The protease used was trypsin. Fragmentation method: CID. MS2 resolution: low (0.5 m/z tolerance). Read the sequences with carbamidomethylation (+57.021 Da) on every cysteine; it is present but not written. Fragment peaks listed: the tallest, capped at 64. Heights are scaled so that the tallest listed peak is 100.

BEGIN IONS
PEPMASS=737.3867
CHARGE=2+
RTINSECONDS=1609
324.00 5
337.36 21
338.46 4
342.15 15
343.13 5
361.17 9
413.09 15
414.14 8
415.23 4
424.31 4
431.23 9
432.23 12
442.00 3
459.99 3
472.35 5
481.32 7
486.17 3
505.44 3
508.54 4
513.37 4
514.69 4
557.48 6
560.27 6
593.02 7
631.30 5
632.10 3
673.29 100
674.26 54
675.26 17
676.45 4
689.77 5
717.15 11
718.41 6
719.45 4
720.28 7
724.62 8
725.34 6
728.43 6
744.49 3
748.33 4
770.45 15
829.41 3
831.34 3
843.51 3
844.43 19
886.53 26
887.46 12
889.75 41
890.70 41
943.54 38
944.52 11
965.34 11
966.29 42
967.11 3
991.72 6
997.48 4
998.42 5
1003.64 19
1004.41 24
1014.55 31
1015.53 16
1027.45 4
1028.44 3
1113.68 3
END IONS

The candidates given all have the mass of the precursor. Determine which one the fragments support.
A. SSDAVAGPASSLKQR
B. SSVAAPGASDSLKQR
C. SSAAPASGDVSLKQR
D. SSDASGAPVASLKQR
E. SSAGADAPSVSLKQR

A

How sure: 99%
What each peak is:
361.17 b_4
431.23 y_3
432.23 a_5
472.35 y_9^2
513.37 b_6-H2O
560.27 a_7
631.30 y_5
718.41 y_6
843.51 b_10
886.53 y_8
887.46 y_8+i
943.54 y_9
944.52 y_9+i
997.48 y_10-NH3
1014.55 y_10
1015.53 y_10+i
1113.68 y_11